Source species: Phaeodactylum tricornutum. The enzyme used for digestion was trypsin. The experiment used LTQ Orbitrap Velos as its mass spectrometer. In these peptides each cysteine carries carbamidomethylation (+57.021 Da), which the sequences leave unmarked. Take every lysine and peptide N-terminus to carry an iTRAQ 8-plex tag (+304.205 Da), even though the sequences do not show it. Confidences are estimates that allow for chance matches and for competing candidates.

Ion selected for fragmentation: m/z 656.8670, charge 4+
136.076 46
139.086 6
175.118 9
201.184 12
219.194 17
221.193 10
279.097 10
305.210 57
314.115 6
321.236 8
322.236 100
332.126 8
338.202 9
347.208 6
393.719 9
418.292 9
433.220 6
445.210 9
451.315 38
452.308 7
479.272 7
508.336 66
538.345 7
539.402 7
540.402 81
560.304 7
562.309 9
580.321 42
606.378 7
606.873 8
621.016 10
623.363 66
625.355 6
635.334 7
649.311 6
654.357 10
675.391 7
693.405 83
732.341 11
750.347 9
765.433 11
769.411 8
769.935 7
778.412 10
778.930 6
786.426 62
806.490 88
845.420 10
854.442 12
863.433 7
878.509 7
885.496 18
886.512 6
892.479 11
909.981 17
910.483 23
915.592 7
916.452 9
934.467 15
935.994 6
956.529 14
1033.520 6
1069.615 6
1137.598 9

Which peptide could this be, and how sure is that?
SSTILPSM[Oxidation]IGFTIAVYN[Deamidated]GK, high, 90% or SSTILP[Oxidation]SMIGFTIAVYN[Deamidated]GK, very low, 5%

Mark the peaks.
136.076: immonium Y | 279.097: int. YN[Deamidated] | 305.210: intact tag | 314.115: int. PSM[Oxidation]-H2O | 332.126: int. PSM[Oxidation] | 393.719: y4^2+ | 445.210: int. LPSM[Oxidation] | 451.315: y1 | 479.272: b2 | 508.336: y2 | 562.309: b3-H2O | 580.321: b3 | 623.363: y3 | 675.391: b4-H2O | 693.405: b4 | 786.426: y4 | 806.490: b5 | 885.496: y5 | 909.981: y14^2+ | 910.483: y14^2+ isotope | 956.529: y6 | 1069.615: y7 | 1137.598: b8

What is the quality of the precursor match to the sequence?
theoretical_mz=656.8671; error=-0.1 ppm.

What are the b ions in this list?
b2, b3, b4, b5 and b8.